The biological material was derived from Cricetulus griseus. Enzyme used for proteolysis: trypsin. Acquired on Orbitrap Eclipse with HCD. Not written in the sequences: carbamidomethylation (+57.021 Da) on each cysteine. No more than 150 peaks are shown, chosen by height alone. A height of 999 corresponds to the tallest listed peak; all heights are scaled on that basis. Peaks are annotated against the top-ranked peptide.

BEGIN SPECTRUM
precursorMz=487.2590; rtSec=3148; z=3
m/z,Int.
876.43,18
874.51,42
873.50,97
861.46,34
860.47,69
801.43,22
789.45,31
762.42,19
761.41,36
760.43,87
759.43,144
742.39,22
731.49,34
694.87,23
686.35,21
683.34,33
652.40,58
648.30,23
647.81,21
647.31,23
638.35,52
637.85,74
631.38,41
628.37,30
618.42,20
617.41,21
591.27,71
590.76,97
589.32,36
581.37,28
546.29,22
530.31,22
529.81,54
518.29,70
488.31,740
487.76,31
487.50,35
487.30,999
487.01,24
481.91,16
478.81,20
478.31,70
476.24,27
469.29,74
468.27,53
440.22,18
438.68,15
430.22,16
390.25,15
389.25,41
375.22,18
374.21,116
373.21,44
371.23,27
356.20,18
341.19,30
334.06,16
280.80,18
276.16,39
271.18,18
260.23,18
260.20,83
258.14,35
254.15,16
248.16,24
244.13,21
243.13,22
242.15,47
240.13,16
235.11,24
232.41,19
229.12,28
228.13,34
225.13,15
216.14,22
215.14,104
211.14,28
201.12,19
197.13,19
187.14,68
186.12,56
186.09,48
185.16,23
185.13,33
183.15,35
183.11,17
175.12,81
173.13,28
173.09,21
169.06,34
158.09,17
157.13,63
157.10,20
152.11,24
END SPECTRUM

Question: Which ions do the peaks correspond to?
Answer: 175.12 is y1+, 389.25 is y3+, 518.29 is y4+, 631.38 is y5+, 873.50 is y7+, 529.81 is y9++, 637.85 is y11++, 694.87 is y12++, 186.09 is b2+, 271.18 is y2-NH3+, 186.12 is y3-H2O++, 686.35 is y12-NH3++, 169.06 is b2-NH3+, 683.34 is b7-NH3+, 158.09 is a2+, 371.23 is int. KLE, 390.25 is y3+ isotope, 530.31 is y9++ isotope, 638.35 is y11++ isotope

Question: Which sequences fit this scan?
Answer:
* ANSEGKLEIETLR, probability 99%

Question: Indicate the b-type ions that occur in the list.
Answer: b2.

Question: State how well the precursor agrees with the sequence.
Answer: The computed m/z is 487.2632; the error is therefore -8.7 ppm.

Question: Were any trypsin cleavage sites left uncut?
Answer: Cleavage was missed after K6, for a total of 1.

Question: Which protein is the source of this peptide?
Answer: CAP-Gly domain-containing linker protein 1 isoform X1 (Clip1, A0A9J7GTR7), residues 781 to 793 (other genes whose proteins hold it: 2).